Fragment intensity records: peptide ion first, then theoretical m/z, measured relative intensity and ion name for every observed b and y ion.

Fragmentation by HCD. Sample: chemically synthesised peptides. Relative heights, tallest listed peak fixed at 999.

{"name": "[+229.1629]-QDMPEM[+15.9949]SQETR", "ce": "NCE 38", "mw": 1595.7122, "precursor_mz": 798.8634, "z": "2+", "masses": [175.1190,276.1666,358.2288,405.2092,473.2557,533.2678,604.2962,620.2998,701.3490,830.3915,977.4269,993.4306,1124.4711,1239.4980], "heights": [230,490,270,20,999,90,410,90,30,180,20,30,40,10], "ann": ["y1","y2","b1","y3","b2","y4","b3","y5","b4","b5","b6","y8","y9","y10"]}

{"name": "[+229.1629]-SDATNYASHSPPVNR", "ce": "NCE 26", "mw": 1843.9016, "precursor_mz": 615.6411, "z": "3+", "masses": [175.1190,291.6715,403.7170,432.2292,447.2330,482.7516,485.2831,503.2663,564.2833,582.3358,588.7778,604.3140,632.2938,669.3679,718.3569,778.8807,806.4268,835.9022,881.4202,893.4588,952.4573,964.4959,1039.4894,1263.5803], "heights": [80,30,260,50,160,80,40,20,30,999,300,80,979,539,320,60,160,100,90,210,180,80,310,30], "ann": ["y1","y5++","y7++","b2","y8++","y9++","y4","b3","y10++","y5","b9++","b4","b10++","y6","b5","b13++","y7","b14++","b6","y8","b7","y9","b8","b10"]}

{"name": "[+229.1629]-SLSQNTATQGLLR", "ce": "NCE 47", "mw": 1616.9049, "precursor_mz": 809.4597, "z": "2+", "masses": [175.1190,288.2030,317.2022,401.2871,430.2863,458.3085,517.3184,586.3671,645.3769,687.4148,758.4519,759.4199,859.4996,860.4675,931.5046,973.5425,1032.5522,1101.6011,1188.6332,1301.7172], "heights": [939,110,999,50,470,130,400,70,370,50,70,330,60,150,70,30,30,20,30,10], "ann": ["y1","y2","b1","y3","b2","y4","b3","y5","b4","y6","y7","b5","y8","b6","b7","y9","b8","y10","y11","y12"]}

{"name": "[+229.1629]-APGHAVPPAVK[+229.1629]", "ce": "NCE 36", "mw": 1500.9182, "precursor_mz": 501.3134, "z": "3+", "masses": [296.6739,301.2073,322.2206,332.1924,370.7470,376.2757,381.7266,430.2530,455.2816,475.3441,546.3813,592.3405,643.4340,663.3776,740.4868,762.4460,839.5552], "heights": [799,100,440,509,999,250,70,70,180,190,220,130,420,360,350,200,10], "ann": ["b4++","b1","y4++","b5++","y5++","y1","b6++","b7++","b3","y2","y3","b4","y4","b5","y5","b6","y6"]}

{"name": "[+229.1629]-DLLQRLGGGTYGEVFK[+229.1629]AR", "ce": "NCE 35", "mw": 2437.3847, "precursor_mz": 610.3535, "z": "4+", "masses": [175.1190,246.1561,345.1971,375.7448,425.2790,428.2661,458.2812,518.3110,571.3653,599.8427,620.8642,698.7389,699.4238,702.3959,707.3880,730.9066,731.7526,735.8987,750.4824,755.4316,792.4408,795.4279], "heights": [692,77,538,77,999,461,538,154,615,692,307,230,768,154,154,230,154,615,77,154,307,461], "ann": ["y1","y2","b1","y4++","y5++","b5++","b2","y7++","b3","y8++","b10++","y17+++","b4","b11++","y11++","b12++","b16+++","y12++","y4","b17+++","y13++","b13++"]}

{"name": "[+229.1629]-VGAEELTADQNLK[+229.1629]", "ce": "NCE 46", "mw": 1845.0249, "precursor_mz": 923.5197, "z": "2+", "masses": [329.2386,376.2757,386.2601,457.2972,489.3598,586.3398,603.4027,715.3824,731.4613,828.4664,846.4882,917.5254,929.5141,1000.5513,1018.5731,1115.5781,1243.6367], "heights": [849,749,969,719,290,999,140,999,90,240,40,30,110,20,20,110,10], "ann": ["b1","y1","b2","b3","y2","b4","y3","b5","y4","b6","y5","y6","b7","b8","y7","b9","b10"]}

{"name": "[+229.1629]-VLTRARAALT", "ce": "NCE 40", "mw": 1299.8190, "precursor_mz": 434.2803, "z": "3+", "masses": [120.0655,233.1496,329.2386,350.2394,379.7352,385.7579,430.2591,442.3227,463.8085,486.8011,499.3271,534.8456,543.3704,602.3621,770.5086], "heights": [999,143,979,326,61,102,61,550,82,143,285,163,224,224,61], "ann": ["y1","y2","b1","b4++","y7++","b5++","y8++","b2","b6++","y9++","b7++","b8++","b3","y6","b5"]}

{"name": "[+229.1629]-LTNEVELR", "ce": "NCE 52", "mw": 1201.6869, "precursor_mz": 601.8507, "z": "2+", "masses": [175.1190,288.2030,343.2543,417.2456,444.3019,516.3140,558.3448,645.3566,687.3875,759.3995,786.4559,860.4472], "heights": [999,460,360,50,270,80,440,20,500,30,50,20], "ann": ["y1","y2","b1","y3","b2","y4","b3","y5","b4","y6","b5","y7"]}

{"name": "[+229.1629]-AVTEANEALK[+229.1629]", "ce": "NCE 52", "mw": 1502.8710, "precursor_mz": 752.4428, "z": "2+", "masses": [301.2073,376.2757,400.2757,489.3598,501.3234,560.3969,630.3660,701.4031,815.4460,944.4886], "heights": [999,180,360,50,160,30,170,70,50,10], "ann": ["b1","y1","b2","y2","b3","y3","b4","b5","b6","b7"]}